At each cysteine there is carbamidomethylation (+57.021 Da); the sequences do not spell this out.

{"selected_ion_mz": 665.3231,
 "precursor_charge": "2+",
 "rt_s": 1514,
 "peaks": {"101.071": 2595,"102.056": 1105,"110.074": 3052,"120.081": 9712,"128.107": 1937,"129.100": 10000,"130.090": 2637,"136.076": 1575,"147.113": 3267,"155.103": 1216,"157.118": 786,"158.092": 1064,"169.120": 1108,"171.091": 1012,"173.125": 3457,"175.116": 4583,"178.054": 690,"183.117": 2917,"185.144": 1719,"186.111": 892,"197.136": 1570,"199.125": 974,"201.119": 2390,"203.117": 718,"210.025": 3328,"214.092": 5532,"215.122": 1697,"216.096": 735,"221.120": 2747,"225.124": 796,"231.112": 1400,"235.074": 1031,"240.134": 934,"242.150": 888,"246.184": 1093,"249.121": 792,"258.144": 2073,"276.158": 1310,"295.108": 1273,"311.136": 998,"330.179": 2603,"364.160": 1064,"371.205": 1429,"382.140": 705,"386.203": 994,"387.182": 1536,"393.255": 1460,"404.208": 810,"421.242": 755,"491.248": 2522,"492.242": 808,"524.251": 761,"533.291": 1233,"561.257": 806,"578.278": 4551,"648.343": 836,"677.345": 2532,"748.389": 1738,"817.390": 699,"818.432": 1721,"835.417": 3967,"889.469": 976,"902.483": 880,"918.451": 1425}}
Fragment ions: [(101.071, "Imm-Q"), (102.056, "Imm-E"), (120.081, "Imm-F"), (147.113, "y1"), (173.125, "a2"), (258.144, "y2-H2O"), (276.158, "y2"), (330.179, "b3-H2O"), (386.203, "y3-H2O"), (387.182, "y3-NH3"), (404.208, "y3"), (491.248, "y4"), (561.257, "y5-NH3"), (578.278, "y5"), (677.345, "y6"), (748.389, "y7"), (835.417, "y8"), (918.451, "y9-CH4SO")]
Candidates:
  VTFM[+15.9949]SAVSSQEK | 0.99
Mods: oxidation on M4
Formula: C56H92N14O21S
Precursor error: +2.6 ppm
Share of listed intensity explained: 38%
Backbone bonds with an ion: 8 of 11
Species: Mus musculus
Precursor neutral mass: 1328.632 Da
Order not shown by the fragments: V1-M4

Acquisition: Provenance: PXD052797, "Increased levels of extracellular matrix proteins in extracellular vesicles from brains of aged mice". The sample analysed here came from Mus musculus. Experimental condition: strain: C57BL/6J; material: brain extracellular vesicles. Proteins were digested with trypsin. Instrument used: Q Exactive HF.